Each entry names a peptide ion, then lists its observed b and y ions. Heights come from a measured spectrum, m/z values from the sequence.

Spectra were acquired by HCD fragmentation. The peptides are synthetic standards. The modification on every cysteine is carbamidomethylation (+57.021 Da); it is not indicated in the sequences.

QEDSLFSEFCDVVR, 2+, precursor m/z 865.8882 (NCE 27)
175.119:11% (y1)
258.108:13% (b2)
274.187:7% (y2)
373.135:7% (b3)
373.256:7% (y3)
460.167:8% (b4)
488.283:7% (y4)
573.251:7% (b5)
579.766:2% (y9++)
648.313:14% (y5)
720.320:5% (b6)
795.382:33% (y6)
807.352:1% (b7)
924.424:26% (y7)
936.395:2% (b8)
1011.456:97% (y8)
1158.525:100% (y9)
1271.609:16% (y10)
1358.641:15% (y11)
1473.668:24% (y12)
1602.710:3% (y13)

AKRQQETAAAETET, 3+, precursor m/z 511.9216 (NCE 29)
120.066:100% (y1)
200.139:2% (b2)
249.108:7% (y2)
306.682:3% (b5++)
350.156:4% (y3)
356.240:2% (b3)
371.204:9% (b6++)
421.728:12% (b7++)
457.246:27% (b8++)
492.765:65% (b9++)
528.283:84% (b10++)
592.805:91% (b11++)
612.358:4% (b5)
643.328:57% (b12++)
707.850:30% (b13++)
741.400:10% (b6)
842.448:6% (b7)
913.485:10% (b8)
984.522:14% (b9)
1055.559:7% (b10)
1184.602:5% (b11)

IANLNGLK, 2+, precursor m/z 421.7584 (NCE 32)
147.113:27% (y1)
185.128:32% (b2)
260.197:9% (y2)
299.171:11% (b3)
317.218:34% (y3)
431.261:29% (y4)
544.345:14% (y5)
583.320:3% (b6)
658.388:64% (y6)
729.425:100% (y7)

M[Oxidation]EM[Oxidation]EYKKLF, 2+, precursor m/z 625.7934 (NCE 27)
166.086:12% (y1)
277.085:18% (b2)
279.170:24% (y2)
407.265:15% (y3)
424.121:9% (b3)
486.712:23% (b7++)
487.754:8% (y7++)
535.360:9% (y4)
543.254:100% (b8++)
553.163:11% (b4)
698.424:8% (y5)
716.227:11% (b5)
827.466:9% (y6)
844.322:5% (b6)
972.417:23% (b7)
974.502:15% (y7)
1085.501:4% (b8)
1103.544:5% (y8)

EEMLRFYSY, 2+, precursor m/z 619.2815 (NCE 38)
182.081:100% (y1)
259.092:33% (b2)
269.113:49% (y2)
390.133:7% (b3)
659.318:29% (b5)
735.346:32% (y5)
806.387:13% (b6)
848.430:36% (y6)
969.450:8% (b7)
979.471:58% (y7)
1056.482:4% (b8)
1108.513:7% (y8)